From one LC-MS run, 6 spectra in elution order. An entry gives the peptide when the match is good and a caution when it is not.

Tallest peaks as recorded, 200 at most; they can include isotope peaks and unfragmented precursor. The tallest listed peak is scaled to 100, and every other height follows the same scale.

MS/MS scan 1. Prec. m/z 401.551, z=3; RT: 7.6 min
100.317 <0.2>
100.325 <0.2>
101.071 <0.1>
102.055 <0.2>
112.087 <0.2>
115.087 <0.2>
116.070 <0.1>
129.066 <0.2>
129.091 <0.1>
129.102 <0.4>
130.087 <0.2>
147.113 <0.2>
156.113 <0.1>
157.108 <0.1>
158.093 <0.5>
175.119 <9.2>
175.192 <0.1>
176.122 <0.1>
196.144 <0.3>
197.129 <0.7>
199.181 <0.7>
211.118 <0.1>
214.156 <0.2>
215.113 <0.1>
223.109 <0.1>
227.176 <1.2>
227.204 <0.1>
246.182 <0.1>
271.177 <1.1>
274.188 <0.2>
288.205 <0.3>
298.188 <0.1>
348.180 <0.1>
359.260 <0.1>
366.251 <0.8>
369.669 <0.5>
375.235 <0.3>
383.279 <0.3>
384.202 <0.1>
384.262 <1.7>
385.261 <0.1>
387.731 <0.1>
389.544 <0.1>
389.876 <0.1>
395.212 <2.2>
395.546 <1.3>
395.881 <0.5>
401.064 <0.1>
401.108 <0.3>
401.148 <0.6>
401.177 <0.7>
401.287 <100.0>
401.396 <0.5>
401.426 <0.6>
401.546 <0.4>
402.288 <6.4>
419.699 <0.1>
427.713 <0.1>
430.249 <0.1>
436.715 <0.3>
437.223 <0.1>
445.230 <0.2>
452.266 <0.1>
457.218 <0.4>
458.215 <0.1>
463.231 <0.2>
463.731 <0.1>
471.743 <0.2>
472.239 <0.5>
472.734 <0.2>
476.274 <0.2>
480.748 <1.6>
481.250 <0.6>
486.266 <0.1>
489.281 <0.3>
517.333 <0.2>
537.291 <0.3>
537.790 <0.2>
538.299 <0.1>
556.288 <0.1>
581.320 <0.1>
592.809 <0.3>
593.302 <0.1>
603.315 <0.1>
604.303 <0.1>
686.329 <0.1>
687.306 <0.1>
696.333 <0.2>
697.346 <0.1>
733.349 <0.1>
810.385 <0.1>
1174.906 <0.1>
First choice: QIAREDNTVR picked at isotope +1
Certainty: 99%
PTMs: none; Theoretical neutral mass: 1200.6211 Da; Intensity explained: 14%; Protein: Elongation factor 2 (fusA, Q6LXI2)
Peak labels:
175.12	y1
395.21	precursor-H2O^3
480.75	y8^2
395.55	precursor-H2O^3 iso1
401.18	RED internal
481.25	y8^2 iso1
472.24	y8-NH3^2
158.09	y1-NH3
395.88	precursor-H2O^3 iso2
489.28	y4
537.29	y9^2
375.24	y3
436.72	y7-NH3^2
274.19	y2
445.23	y7^2
471.74	y8-H2O^2
102.06	E immonium
214.16	a2
696.33	b6-NH3
537.79	y9^2 iso1
112.09	R-NH3 immonium
101.07	a1
348.18	b6-H2O^2
452.27	b4-NH3
176.12	y1 iso1
157.11	y1-H2O
733.35	y6
604.30	y5
810.39	b7-NH3

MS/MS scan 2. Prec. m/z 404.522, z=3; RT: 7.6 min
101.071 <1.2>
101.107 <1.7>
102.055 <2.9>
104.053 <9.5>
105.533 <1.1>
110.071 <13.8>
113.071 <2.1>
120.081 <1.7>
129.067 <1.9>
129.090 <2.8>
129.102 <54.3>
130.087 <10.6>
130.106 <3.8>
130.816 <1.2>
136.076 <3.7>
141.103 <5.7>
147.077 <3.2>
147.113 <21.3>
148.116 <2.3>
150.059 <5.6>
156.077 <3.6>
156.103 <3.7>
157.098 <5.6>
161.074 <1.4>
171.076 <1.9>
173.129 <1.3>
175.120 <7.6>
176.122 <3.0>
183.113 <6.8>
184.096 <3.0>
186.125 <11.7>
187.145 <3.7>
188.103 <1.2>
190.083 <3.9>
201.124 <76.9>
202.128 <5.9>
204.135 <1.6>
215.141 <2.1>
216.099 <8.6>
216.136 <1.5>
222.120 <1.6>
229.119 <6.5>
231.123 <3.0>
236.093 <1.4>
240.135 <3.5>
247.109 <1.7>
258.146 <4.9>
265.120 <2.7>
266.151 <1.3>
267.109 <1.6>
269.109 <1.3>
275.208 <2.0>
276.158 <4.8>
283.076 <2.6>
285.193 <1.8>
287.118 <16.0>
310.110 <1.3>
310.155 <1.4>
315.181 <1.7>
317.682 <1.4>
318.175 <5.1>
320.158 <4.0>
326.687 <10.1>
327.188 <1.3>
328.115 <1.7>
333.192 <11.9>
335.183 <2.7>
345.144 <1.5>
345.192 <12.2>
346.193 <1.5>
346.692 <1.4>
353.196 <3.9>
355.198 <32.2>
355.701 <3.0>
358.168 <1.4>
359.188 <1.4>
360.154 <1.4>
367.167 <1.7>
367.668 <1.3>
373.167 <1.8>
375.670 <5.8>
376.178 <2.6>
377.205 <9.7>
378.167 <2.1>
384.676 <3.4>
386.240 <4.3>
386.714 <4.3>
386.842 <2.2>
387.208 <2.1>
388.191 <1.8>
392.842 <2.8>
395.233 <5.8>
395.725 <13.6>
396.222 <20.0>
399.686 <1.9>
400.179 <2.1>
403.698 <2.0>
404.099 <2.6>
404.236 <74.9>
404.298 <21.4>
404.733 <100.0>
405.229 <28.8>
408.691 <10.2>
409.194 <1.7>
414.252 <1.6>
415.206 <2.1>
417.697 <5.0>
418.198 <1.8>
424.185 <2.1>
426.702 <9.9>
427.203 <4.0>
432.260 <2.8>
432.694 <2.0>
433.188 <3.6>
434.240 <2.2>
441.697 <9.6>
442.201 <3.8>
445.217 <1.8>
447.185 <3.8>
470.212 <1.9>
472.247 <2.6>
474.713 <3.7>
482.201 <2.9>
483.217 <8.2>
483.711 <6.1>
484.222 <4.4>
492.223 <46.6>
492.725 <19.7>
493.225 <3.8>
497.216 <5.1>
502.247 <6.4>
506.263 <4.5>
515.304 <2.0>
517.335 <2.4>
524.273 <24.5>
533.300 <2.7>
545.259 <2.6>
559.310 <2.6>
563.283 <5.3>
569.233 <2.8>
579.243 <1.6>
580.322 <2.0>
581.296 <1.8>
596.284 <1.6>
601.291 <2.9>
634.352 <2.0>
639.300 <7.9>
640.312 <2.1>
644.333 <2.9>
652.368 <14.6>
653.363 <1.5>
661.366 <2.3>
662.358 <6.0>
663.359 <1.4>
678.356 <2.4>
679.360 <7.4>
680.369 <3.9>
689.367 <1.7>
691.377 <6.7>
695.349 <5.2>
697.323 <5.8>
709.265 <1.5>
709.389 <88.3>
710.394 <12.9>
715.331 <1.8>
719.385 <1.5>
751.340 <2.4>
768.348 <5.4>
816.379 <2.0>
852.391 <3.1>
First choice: DLTNEHSKHM
Certainty: 99%
PTMs: none; Theoretical neutral mass: 1210.5401 Da; Intensity explained: 24%; Protein: Small ribosomal subunit protein eS1 (rps3ae, Q6LZG0)
Peak labels:
201.12	a2
492.22	y8^2
492.73	y8^2 iso1
287.12	y2
110.07	H immonium
441.70	y7^2
104.05	M immonium
483.22	y8-H2O^2
639.30	y5
229.12	b2
502.25	y4
483.71	y8-NH3^2
202.13	a2 iso1
375.67	y6-H2O^2
150.06	y1
768.35	y6
320.16	y5^2
353.20	HSK internal
442.20	y7^2 iso1
493.23	y8^2 iso2
433.19	y7-NH3^2
384.68	y6^2
482.20	TNEH internal
102.06	E immonium
335.18	HSK-H2O internal
415.21	y3
432.69	y7-H2O^2
101.11	K immonium
345.14	TNE internal
269.11	y2-H2O

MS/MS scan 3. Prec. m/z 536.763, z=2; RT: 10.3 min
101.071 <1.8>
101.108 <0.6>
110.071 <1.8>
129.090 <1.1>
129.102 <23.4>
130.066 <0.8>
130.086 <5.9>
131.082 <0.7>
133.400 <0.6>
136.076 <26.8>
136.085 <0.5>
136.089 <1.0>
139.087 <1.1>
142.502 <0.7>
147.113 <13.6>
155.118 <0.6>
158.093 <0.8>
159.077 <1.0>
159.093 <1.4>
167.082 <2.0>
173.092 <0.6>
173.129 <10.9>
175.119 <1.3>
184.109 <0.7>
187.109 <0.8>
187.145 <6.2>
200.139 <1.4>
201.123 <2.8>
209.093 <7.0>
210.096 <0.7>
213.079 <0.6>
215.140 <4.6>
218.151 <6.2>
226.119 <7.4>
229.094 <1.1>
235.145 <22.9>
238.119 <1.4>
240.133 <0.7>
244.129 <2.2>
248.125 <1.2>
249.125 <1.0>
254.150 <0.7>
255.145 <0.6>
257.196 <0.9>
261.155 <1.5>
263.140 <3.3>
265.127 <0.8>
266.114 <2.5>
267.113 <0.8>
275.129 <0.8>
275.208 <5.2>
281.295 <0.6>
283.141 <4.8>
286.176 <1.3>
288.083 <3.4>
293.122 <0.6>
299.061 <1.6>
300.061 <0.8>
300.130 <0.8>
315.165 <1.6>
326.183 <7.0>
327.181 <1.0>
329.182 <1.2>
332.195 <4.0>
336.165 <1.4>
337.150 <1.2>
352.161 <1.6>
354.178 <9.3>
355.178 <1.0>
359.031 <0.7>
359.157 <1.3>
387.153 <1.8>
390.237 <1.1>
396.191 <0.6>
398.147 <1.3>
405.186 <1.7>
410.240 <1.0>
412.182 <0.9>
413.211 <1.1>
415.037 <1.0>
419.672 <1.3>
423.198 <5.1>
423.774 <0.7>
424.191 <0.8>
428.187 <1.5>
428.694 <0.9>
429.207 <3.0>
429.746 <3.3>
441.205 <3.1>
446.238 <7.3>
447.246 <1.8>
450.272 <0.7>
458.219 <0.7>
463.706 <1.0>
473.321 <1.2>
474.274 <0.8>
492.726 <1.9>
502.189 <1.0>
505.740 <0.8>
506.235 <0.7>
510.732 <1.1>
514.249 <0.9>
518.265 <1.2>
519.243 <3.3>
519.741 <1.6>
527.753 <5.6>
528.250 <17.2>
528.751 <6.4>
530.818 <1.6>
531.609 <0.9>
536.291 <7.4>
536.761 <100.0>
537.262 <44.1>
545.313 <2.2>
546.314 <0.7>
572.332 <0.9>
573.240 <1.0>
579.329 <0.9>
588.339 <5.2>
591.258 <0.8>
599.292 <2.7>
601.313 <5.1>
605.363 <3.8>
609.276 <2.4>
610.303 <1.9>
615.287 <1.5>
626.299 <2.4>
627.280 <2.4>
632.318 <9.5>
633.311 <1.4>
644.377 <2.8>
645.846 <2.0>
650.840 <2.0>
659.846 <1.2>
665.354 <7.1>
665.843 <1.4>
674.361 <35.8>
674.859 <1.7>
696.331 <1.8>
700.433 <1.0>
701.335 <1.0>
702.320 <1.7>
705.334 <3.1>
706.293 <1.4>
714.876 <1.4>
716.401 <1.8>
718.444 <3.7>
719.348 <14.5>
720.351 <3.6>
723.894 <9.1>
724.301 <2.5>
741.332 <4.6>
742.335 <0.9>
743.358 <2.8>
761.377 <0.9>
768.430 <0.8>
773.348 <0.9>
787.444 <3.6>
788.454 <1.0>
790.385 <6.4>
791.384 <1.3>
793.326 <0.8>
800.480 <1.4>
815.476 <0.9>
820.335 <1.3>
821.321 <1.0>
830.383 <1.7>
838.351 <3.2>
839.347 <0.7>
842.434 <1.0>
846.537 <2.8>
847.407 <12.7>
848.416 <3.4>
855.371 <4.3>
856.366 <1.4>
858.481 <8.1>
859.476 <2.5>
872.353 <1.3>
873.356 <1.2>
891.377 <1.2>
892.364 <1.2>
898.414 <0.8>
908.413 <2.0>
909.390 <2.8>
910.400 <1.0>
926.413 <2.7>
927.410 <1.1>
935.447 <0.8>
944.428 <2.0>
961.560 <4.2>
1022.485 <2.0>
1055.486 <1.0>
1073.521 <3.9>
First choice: KN[Ammonia-loss]GASWNNAK
Certainty: 75%
Peak labels:
536.76	precursor^2
537.26	precursor^2 iso1
129.10	y1-H2O
528.25	precursor-NH3^2
719.35	y6
147.11	y1
847.41	y8
632.32	y5
354.18	b4
226.12	b2
446.24	y4
326.18	a4
209.09	b2-NH3
528.75	precursor-NH3^2 iso1
790.39	y7
218.15	y2
130.09	y1-NH3
527.75	precursor-H2O^2
423.20	b5-H2O
283.14	b3
741.33	b7
855.37	b8
332.20	y3
720.35	y6 iso1
848.42	y8 iso1
838.35	b8-NH3
441.21	b5
429.21	y4-NH3
909.39	b9-NH3
201.12	y2-NH3
926.41	b9
266.11	b3-NH3
724.30	b7-NH3
609.28	b6-H2O
908.41	b9-H2O
944.43	y9
702.32	y6-NH3
830.38	y8-NH3
315.17	y3-NH3
428.19	b8^2
615.29	y5-NH3
200.14	y2-H2O
159.09	W immonium
336.17	b4-H2O
791.38	y7 iso1
337.15	b4-NH3
229.09	NN internal
927.41	b9 iso1
159.08	AS internal
910.40	b9-NH3 iso1
355.18	b4 iso1
463.71	b9^2
701.34	y6-H2O
742.34	b7 iso1
265.13	b3-H2O
898.41	a9
300.13	NNA internal
839.35	b8-NH3 iso1
131.08	AS-CO internal
210.10	b2-NH3 iso1
101.11	a1
255.15	a3

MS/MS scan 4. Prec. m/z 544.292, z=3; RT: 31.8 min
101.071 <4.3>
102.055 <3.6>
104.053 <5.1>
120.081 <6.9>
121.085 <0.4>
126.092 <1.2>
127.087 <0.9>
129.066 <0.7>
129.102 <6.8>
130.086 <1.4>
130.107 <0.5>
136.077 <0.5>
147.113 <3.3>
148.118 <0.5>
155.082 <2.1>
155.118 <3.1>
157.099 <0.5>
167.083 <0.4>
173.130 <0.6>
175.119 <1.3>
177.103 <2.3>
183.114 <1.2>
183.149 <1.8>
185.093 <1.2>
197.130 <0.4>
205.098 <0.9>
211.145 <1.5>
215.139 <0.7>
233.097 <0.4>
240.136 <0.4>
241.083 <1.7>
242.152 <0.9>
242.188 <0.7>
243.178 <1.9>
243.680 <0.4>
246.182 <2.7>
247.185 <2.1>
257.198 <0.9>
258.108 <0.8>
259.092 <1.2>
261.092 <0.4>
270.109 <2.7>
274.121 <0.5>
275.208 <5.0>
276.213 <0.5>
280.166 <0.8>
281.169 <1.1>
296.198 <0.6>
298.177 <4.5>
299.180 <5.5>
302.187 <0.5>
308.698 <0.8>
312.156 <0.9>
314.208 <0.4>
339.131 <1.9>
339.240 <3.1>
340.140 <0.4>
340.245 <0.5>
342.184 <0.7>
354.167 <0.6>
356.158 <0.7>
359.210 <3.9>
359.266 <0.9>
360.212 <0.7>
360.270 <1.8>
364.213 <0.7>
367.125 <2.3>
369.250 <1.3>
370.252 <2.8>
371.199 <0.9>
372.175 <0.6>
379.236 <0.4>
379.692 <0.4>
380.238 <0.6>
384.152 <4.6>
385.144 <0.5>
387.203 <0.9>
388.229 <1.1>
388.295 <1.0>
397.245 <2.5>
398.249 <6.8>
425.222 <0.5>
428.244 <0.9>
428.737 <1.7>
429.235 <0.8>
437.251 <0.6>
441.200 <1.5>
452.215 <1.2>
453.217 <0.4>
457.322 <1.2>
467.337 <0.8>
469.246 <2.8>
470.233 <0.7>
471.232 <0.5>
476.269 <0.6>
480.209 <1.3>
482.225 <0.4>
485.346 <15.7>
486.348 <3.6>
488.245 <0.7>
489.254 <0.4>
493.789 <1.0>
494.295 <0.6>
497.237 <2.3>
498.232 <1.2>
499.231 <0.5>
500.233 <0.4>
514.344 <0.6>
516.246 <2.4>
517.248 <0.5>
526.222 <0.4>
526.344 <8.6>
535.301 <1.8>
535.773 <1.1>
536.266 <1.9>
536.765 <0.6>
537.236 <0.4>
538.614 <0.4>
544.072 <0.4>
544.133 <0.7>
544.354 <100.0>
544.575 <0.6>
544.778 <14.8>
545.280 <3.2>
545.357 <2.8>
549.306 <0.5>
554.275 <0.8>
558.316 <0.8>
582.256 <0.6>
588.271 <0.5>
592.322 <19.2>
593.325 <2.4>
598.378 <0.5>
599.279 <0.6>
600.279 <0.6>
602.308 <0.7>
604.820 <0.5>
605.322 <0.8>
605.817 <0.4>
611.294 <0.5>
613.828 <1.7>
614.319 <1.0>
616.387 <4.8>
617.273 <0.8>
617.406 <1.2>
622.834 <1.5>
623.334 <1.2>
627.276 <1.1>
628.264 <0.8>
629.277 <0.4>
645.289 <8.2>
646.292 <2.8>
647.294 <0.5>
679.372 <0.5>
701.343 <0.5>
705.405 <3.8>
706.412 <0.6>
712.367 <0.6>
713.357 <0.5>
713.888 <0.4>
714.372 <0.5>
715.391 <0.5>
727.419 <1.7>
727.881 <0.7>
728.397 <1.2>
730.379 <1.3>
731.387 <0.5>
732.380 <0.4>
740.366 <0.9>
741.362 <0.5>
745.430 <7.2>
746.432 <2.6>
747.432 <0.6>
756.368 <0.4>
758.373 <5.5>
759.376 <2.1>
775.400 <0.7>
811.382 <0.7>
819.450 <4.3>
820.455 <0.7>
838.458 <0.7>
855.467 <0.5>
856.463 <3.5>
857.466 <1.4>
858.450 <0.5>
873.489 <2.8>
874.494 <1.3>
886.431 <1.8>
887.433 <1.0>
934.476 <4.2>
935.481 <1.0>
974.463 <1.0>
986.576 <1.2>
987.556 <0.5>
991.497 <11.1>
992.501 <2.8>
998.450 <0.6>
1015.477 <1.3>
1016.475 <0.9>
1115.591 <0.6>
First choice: GFS[Dehydrated]LEELQEMPIKK
Certainty: 50%
Runners-up: GFSLE[Dehydrated]ELQEMPIKK (confidence 35%)
These differ only in where the modification sits.
Protein: Small ribosomal subunit protein uS19 (rps19, Q6LX07)
Peak labels, taking the likeliest candidate:
485.35	y4
645.29	b6
745.43	y6
120.08	F immonium
129.10	y1-H2O
758.37	b7
104.05	M immonium
275.21	y2
616.39	y5
101.07	Q immonium
359.21	a4
102.06	E immonium
486.35	y4 iso1
856.46	y7-NH3
147.11	y1
339.24	PIK internal
873.49	y7
646.29	b6 iso1
746.43	y6 iso1
516.25	b5
177.10	a2
759.38	b7 iso1
243.18	y4^2
886.43	b8
727.42	y6-H2O
613.83	y10-H2O^2
428.74	y7-NH3^2
622.83	y10^2
441.20	S[Dehydrated]LEE internal
130.09	y1-NH3
857.47	y7-NH3 iso1
1015.48	b9
730.38	a7
874.49	y7 iso1
728.40	y6-NH3
623.33	y10^2 iso1
986.58	y8
498.23	b5-H2O
627.28	b6-H2O
388.30	y3
493.79	y8^2
614.32	y10-NH3^2
887.43	b8 iso1
205.10	b2
312.16	S[Dehydrated]LE internal
1016.48	b9 iso1
257.20	y2-H2O
387.20	b4
740.37	b7-H2O
428.24	y7-H2O^2
429.24	y7-NH3^2 iso1
467.34	y4-H2O
308.70	y5^2
558.32	y9^2
364.21	y6-H2O^2
342.18	MPI internal
360.21	a4 iso1
372.18	LEE internal
354.17	LEE-H2O internal
998.45	b9-NH3
494.30	y8^2 iso1
747.43	y6 iso2
437.25	y7^2
276.21	y2 iso1
471.23	EMPI internal
499.23	b5-H2O iso1
731.39	a7 iso1
517.25	b5 iso1
647.29	b6 iso2
679.37	y11^2
274.12	b3
340.25	PIK internal iso1
130.11	y1-H2O iso1
549.31	y9-H2O^2
148.12	y1 iso1
121.09	F immonium iso1
500.23	EELQ internal
538.61	precursor-NH3^3
243.68	y4^2 iso1
713.89	y12^2

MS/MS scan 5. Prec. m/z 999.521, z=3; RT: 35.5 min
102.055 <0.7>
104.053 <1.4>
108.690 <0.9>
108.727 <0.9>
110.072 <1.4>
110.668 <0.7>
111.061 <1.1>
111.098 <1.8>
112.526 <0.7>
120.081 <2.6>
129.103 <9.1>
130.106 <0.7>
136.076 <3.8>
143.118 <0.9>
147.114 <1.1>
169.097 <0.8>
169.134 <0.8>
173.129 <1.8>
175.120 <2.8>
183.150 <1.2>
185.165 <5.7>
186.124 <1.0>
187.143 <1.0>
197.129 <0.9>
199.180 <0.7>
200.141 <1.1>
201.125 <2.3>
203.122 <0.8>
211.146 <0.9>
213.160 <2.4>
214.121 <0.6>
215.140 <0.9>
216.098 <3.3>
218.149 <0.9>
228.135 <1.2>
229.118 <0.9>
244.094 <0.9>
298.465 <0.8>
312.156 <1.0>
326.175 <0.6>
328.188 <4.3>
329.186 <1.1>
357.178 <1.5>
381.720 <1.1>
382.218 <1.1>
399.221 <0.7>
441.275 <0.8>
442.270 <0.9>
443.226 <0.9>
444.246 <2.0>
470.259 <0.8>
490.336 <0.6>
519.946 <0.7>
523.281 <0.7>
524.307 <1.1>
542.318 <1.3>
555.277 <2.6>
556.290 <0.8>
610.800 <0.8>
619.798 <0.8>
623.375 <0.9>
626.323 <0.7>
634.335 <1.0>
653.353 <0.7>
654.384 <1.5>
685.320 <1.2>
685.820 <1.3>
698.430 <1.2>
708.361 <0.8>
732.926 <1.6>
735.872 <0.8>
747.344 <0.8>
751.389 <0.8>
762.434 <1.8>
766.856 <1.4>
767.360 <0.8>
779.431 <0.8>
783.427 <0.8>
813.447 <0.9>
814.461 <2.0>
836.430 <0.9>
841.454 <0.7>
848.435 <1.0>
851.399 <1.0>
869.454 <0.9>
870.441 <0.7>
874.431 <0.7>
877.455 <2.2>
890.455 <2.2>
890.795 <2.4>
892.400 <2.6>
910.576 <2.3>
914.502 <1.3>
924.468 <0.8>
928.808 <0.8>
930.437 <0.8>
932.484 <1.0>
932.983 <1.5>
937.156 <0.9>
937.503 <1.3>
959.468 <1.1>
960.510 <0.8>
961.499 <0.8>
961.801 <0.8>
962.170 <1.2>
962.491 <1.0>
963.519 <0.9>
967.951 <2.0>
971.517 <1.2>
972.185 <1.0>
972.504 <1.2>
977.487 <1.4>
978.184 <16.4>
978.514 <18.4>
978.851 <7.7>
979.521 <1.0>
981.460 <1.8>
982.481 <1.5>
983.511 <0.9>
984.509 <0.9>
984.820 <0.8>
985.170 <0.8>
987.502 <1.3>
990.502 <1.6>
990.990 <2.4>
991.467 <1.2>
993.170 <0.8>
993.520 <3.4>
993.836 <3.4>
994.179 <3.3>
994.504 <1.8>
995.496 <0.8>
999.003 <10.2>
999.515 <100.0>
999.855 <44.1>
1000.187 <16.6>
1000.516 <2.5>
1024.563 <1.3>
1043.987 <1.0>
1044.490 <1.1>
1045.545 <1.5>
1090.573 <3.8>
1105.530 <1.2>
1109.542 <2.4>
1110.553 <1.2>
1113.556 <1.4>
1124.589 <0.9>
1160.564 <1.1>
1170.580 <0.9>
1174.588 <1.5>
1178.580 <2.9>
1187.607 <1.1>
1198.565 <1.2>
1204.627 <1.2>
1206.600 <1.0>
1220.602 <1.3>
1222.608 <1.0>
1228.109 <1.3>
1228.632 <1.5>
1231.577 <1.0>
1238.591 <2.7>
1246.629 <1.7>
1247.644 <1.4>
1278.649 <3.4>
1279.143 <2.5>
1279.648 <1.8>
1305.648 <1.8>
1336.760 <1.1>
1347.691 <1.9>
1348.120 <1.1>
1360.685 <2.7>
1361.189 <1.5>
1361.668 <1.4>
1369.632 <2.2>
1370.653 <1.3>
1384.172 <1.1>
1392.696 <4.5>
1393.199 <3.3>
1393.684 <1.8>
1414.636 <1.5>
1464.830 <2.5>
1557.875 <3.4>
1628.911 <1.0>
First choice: no confident match

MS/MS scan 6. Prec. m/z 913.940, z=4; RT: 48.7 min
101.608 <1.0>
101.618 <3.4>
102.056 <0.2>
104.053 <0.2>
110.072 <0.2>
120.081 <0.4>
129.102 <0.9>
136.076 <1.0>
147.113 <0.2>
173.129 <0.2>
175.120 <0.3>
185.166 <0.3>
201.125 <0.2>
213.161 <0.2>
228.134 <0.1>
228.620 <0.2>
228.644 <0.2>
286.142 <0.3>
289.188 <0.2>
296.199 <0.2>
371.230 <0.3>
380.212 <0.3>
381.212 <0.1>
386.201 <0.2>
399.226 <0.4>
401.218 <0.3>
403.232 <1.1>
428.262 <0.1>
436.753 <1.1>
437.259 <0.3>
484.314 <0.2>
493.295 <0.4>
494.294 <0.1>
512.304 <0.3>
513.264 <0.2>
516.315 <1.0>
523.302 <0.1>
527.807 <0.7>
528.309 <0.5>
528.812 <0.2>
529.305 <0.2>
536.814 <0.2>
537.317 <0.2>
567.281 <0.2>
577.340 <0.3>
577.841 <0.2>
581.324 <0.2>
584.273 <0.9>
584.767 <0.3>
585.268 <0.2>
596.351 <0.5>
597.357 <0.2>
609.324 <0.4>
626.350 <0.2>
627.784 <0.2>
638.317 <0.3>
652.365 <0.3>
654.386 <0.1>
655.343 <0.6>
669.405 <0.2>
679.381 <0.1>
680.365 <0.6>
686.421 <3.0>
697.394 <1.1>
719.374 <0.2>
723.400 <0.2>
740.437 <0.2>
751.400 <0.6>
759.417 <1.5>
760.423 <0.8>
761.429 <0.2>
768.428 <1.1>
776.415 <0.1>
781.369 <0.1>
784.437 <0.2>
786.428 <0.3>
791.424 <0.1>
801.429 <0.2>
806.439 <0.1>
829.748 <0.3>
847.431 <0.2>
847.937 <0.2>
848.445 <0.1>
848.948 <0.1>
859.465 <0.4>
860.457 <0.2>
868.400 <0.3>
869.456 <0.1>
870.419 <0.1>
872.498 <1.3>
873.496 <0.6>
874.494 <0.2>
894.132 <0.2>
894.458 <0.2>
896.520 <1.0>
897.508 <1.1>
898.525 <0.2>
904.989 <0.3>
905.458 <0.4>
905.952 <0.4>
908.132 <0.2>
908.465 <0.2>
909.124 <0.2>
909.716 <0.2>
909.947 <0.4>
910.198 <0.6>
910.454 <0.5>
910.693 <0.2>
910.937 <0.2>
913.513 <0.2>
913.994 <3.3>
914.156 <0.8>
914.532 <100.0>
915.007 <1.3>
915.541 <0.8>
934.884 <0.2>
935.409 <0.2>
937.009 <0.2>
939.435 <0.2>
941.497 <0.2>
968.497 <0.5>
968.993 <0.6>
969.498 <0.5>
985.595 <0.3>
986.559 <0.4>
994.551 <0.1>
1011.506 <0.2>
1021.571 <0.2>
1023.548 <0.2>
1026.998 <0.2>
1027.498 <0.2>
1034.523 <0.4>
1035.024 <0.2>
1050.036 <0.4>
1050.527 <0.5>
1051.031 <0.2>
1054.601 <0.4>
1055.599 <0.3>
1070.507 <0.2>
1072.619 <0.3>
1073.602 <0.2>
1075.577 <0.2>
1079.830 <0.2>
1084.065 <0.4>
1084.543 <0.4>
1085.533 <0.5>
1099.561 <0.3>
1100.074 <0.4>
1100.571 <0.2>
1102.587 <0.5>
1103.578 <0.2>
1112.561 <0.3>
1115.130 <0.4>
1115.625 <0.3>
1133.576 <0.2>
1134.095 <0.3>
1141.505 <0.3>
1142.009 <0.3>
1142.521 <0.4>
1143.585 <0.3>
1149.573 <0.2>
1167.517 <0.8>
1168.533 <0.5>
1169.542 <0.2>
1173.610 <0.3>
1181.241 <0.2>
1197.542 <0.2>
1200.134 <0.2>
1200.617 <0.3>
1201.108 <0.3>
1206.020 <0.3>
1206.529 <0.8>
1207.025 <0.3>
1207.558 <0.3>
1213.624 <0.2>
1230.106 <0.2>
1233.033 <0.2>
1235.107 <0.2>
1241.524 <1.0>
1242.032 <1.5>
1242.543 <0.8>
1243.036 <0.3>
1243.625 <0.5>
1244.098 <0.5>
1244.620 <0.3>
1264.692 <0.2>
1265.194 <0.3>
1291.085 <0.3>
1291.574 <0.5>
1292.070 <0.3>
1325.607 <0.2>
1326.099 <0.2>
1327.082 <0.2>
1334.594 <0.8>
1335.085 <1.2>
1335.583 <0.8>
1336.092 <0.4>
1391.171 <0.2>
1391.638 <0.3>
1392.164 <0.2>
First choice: RVTAPAYLISVAENDAIEYVSNSPMASENHPER plus a sodium ion in place of a proton (+21.982 Da), site not determined
Certainty: 90%
Protein: Small ribosomal subunit protein uS4 (rps4, Q6LXN0)
Peak labels:
759.42	b7
1242.03	y22^2 iso1
872.50	b8
1335.09	y24^2 iso1
436.75	b8^2
1241.52	y22^2
136.08	Y immonium
584.27	y10^2
1334.59	y24^2
1167.52	y10
1206.53	y21^2 iso1
1335.58	y24^2 iso2
760.42	b7 iso1
1242.54	y22^2 iso2
527.81	b10-H2O^2
968.99	b18^2 iso1
873.50	b8 iso1
968.50	b18^2
596.35	b6
528.31	b10-H2O^2 iso1
969.50	b18^2 iso2
1243.63	b23^2
1054.60	b10-H2O
1050.04	b19^2
120.08	b2-NH3^2
1336.09	y24^2 iso3
493.30	b9^2
1206.02	y21^2
1207.03	y21^2 iso2
1141.51	y20^2
380.21	b7^2
985.60	b9
437.26	b8^2 iso1
401.22	y3
371.23	ISVA internal
868.40	y7
1243.04	y22^2 iso3
577.34	b11-H2O^2
1291.09	y23^2
1072.62	b10
1055.60	b10-H2O iso1
1134.10	b21-H2O^2
1099.56	b20^2
175.12	y1
1142.01	y20^2 iso1
939.44	y8
627.78	y11^2
536.81	b10^2
110.07	H immonium
874.49	b8 iso2
761.43	b7 iso2
1326.10	y24-H2O^2 iso1
102.06	E immonium
537.32	b10^2 iso1
577.84	b11-H2O^2 iso1
847.43	b16^2
597.36	b6 iso1
104.05	M immonium
1325.61	y24-H2O^2
1235.11	b23-NH3^2
1233.03	y22-NH3^2
847.94	b16^2 iso1
528.81	b10-H2O^2 iso2
848.95	b16^2 iso3
848.45	b16^2 iso2
781.37	y6
428.26	b4

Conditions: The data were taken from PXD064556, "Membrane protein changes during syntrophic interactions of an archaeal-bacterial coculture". The study's record names Nitratidesulfovibrio vulgaris str. Hildenborough and Methanococcus maripaludis S2. Recorded for this sample: treatment: monoculture; material: whole cells; medium: CCMA medium, anaerobic, 37 °C; time: stationary phase. Enzymatic digestion was performed using trypsin. Acquired on Orbitrap Exploris 480 with HCD.